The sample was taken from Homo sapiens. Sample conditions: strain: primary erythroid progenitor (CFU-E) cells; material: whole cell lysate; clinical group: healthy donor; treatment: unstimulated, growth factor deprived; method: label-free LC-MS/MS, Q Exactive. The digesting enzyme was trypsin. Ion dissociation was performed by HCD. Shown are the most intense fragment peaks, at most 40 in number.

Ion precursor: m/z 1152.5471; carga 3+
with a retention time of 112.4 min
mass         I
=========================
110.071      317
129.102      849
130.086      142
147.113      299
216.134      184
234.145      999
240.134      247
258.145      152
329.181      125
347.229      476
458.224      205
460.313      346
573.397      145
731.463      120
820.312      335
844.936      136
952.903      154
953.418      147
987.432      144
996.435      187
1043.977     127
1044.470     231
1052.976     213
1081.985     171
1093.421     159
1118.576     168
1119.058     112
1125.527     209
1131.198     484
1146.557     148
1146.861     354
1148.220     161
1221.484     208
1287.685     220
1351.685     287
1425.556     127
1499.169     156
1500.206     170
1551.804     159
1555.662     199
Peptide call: KEAESC(cam)DC(cam)LQGFQLTHSLGGGTGSGM(ox)GTLLLSK, 0.50; KEAESC(cam)DC(cam)LQGFQLTHSLGGGTGSGM(ox)GTLLISK, 0.50
Identified fragments (first sequence):
234.145 y(2)
129.102 y(1)-18
347.229 y(3)
1146.861 precursor-17^3
460.313 y(4)
820.312 b(7)
110.071 imm H
147.113 y(1)
1351.685 y(15)
240.134 b(2)-18
1044.470 b(18)-17^2
1287.685 y(15)-64
1052.976 b(18)^2
1221.484 b(10)
458.224 b(4)
996.435 b(17)^2
216.134 y(2)-18
1093.421 b(9)
1551.804 y(17)
258.145 b(2)
573.397 y(5)
987.432 b(17)-18^2
130.086 y(1)-17
844.936 y(18)^2
1043.977 b(18)-18^2
329.181 b(3)
731.463 y(7)